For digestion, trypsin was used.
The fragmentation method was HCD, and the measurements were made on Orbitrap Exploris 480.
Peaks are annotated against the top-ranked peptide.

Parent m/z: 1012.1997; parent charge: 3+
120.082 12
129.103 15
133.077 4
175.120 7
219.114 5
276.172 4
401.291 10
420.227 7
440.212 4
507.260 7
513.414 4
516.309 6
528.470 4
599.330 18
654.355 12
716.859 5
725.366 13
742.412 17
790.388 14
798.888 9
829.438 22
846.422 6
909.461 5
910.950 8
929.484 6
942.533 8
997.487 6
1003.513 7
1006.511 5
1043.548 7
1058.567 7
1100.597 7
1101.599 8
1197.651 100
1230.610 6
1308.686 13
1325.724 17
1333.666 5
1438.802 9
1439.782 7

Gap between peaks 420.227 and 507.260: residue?
Measured gap 87.033 versus residue mass 87.032: a match to serine (S).

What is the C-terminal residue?
R, that is, arginine.

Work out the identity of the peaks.
m/z 1197.651: y11
m/z 829.438: y7
m/z 599.330: y11^2+
m/z 742.412: y6
m/z 1325.724: y12
m/z 790.388: b15-NH3^2+
m/z 1308.686: y12-NH3
m/z 725.366: b14^2+
m/z 654.355: y12-H2O^2+
m/z 120.082: immonium F
m/z 401.291: y3
m/z 1438.802: y13
m/z 798.888: b15^2+
m/z 910.950: b17-NH3^2+
m/z 942.533: y8
m/z 1101.599: y10 M+1
m/z 420.227: b4
m/z 507.260: b5
m/z 1100.597: y10
m/z 175.120: y1
m/z 929.484: b9
m/z 516.309: y4
m/z 846.422: b16-H2O^2+
m/z 1006.511: precursor-NH3^3+
m/z 716.859: b14-NH3^2+
m/z 276.172: int(FK)

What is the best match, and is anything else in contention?
GSFKSPPEVGTTNFFIQPGTISPEDLIR
Estimated confidence: highly likely, 90%

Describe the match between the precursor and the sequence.
The computed m/z is 1012.1889; the error is therefore +10.7 ppm.